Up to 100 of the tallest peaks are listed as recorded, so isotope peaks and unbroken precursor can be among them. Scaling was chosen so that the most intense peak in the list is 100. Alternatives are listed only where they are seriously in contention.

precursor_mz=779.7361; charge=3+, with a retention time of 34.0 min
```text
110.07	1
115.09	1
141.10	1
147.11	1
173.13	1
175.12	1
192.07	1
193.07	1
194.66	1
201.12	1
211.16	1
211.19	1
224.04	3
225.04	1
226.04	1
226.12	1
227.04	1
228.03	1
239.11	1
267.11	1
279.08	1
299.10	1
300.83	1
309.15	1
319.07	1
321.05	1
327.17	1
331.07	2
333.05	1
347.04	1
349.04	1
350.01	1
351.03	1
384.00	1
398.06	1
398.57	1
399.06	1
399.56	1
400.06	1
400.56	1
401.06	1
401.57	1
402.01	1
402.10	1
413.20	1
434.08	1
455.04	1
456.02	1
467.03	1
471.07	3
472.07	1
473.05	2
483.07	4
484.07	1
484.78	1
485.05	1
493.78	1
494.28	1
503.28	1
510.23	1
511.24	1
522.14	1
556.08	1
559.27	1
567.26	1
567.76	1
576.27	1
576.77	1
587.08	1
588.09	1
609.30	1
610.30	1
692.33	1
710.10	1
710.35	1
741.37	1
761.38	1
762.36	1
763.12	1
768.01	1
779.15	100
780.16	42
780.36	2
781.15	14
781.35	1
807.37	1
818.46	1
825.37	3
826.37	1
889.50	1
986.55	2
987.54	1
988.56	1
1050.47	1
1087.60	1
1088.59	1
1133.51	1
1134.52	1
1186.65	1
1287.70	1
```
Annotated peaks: 147.11 = y1 +K | 503.28 = y4 +QEV | 818.46 = y7 +TTL | 889.50 = y8 +A | 986.55 = y9 +P | 493.78 = y9^2 | 1087.60 = y10 +T | 1186.65 = y11 +V | 1287.70 = y12 +T | 267.11 = b2 +HE | 510.23 = b5 +SGV | 609.30 = b6 +V | 710.35 = b7 +T | 825.37 = b8 +D | 1050.47 = b10 +PQ | 576.27 = b11^2 +T | 484.78 = y9-H2O^2 | 692.33 = b7-H2O | 807.37 = b8-H2O | 1133.51 = b11-H2O | 567.26 = b11-H2O^2 | 239.11 = a2 | 309.15 = int(PQT-H2O) | 327.17 = int(PQT) | 413.20 = int(VTDP) | 110.07 = imm H | 511.24 = b5 13C | 567.76 = b11-H2O^2 13C | 576.77 = b11^2 13C | 610.30 = b6 13C | 826.37 = b8 13C | 1088.59 = y10 13C | 1134.52 = b11-H2O 13C
Top candidate: HESGVVTDPQTVTPATTLQEVK
Confidence in the match: confident
Molecular formula: C100H165N27O37 | Backbone bonds with an ion: 13 of 21 | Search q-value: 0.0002 | Order not fixed by the main ion series: H1-E2, S3-V5, P9-Q10, T16-L18, Q19-V21

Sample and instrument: Protein digestion was performed with trypsin. Instrument of acquisition: Q Exactive HF.